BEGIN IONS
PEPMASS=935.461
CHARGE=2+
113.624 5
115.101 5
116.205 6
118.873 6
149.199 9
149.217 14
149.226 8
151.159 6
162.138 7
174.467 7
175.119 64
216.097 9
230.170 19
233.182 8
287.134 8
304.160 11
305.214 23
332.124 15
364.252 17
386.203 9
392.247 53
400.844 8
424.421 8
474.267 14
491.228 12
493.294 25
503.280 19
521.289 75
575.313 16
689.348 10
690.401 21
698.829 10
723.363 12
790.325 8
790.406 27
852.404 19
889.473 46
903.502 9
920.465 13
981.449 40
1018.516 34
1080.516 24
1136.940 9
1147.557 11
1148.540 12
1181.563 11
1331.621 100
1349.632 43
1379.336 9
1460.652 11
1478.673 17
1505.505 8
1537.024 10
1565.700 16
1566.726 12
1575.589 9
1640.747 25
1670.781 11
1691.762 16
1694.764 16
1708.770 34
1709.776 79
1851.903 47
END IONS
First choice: (tmtpro)-SEW(ox)EEVTNTAVER (strong)
Mods: a TMTpro tag on the N-terminus and oxidation on W3
Formula: C73[13C]7H125N19[15N]2O30
Backbone bonds with an ion: 11 of 12
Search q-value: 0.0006
Organism: Mus musculus
Neutral mass: 1868.907 Da
Stretches of unproven order: A10-V11
Ion assignments:
175.12: y1
216.10: int TN
287.13: y2-17
304.16: y2
305.21: intact tag
332.12: int EW(ox)
364.25: a1
386.20: y3-17
392.25: b1
474.27: y4
493.29: a2
503.28: b2-18
521.29: b2
575.31: y5
723.36: b3
790.41: y7
852.40: b4
889.47: y8
981.45: b5
1018.52: y9
1080.52: b6
1147.56: y10
1181.56: b7
1331.62: y11-18
1349.63: y11
1460.65: y12-18
1478.67: y12

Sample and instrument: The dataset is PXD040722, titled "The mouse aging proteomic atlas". The sample originates from Mus musculus. Protein digestion was performed with trypsin. MS instrument: Orbitrap Fusion Lumos.